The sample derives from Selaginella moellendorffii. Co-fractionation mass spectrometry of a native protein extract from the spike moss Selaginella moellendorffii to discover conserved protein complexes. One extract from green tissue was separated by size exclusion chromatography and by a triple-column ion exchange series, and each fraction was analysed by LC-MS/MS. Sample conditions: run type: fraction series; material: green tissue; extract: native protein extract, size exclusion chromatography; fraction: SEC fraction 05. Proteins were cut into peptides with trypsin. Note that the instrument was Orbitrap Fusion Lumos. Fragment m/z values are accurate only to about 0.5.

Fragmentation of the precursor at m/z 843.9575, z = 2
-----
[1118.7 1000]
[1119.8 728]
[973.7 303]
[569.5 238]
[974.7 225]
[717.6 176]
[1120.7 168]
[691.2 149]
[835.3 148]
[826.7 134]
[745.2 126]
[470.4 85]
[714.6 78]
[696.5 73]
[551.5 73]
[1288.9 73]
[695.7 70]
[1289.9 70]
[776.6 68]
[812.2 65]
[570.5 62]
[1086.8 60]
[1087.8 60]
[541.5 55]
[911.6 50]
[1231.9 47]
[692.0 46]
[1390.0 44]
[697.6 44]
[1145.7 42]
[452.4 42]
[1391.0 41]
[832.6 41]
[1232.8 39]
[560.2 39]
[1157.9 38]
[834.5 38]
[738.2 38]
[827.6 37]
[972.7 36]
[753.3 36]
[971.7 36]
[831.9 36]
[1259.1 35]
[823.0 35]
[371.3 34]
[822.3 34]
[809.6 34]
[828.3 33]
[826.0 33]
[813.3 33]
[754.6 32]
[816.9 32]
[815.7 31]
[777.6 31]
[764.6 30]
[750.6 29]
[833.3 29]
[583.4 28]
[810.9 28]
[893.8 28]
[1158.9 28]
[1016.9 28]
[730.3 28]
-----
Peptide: VVVTGLPSSASWQDLK
Confidence in the match: probable
Next best: nothing close
Modifications: none; Formula: C76H123N19O24; Explained intensity: 51%; Bonds covered: 6 of 15; Neutral mass: 1685.900 Da; Order not fixed by the main ion series: P7-A10, S11-K16
Labelled peaks: 776.6 (y6+), 1118.7 (y10+), 1231.9 (y11+ +L), 1288.9 (y12+ +G), 1390.0 (y13+ +T), 745.2 (y14++ +V), 569.5 (b6+), 911.6 (b10+), 551.5 (b6-H2O+), 893.8 (b10-H2O+), 541.5 (a6+), 835.3 (p-H2O++), 570.5 (b6+ isotope), 777.6 (y6+ isotope), 1119.8 (y10+ isotope), 1232.8 (y11+ isotope), 1289.9 (y12+ isotope), 1391.0 (y13+ isotope)